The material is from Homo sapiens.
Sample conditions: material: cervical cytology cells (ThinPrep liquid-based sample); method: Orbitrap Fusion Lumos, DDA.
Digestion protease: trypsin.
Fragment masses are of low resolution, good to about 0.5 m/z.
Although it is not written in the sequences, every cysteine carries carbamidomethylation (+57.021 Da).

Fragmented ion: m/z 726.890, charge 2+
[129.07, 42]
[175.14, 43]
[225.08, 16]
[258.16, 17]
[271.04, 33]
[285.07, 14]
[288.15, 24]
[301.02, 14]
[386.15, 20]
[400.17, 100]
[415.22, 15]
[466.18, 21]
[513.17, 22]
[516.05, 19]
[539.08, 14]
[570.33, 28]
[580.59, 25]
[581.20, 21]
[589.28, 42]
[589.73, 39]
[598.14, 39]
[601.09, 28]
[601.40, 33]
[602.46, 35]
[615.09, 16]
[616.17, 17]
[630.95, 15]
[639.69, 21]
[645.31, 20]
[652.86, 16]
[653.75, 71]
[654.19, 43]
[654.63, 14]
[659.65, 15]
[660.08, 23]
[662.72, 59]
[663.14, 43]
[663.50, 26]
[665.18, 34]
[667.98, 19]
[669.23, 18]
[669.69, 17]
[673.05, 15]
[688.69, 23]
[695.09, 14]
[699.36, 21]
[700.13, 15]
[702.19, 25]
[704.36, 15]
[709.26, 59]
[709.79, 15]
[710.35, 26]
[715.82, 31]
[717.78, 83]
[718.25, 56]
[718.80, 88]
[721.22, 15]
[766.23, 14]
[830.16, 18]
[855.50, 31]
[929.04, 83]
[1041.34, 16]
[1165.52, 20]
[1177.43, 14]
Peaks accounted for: 598.14 [y5]; 1165.52 [y10]; 288.15 [b2 +MR]; 513.17 [b4 +PQ]; 855.50 [b7 +TLK]; 1177.43 [b10 +GHQ]; 589.28 [b10 2+]; 129.07 [y1-H2O]; 258.16 [y2-H2O]; 386.15 [y3-H2O]; 581.20 [y5-NH3]; 271.04 [b2-NH3]; 717.78 [precursor-H2O 2+]; 718.80 [precursor-NH3 2+]
Sequence: MRPQTLKGHQEK - high, 90%
Formula: C61H105N21O18S
Theoretical neutral mass: 1451.7667 Da
Bonds covered: 4 of 11
From protein: Epidermal growth factor receptor kinase substrate 8-like protein 2 (EPS8L2, Q9H6S3)
Location: 180-191
Species: Homo sapiens
Observed mass: 1451.765 Da
Residues the ladder does not order: M1-R2, P3-Q4, T5-K7, G8-Q10, E11-K12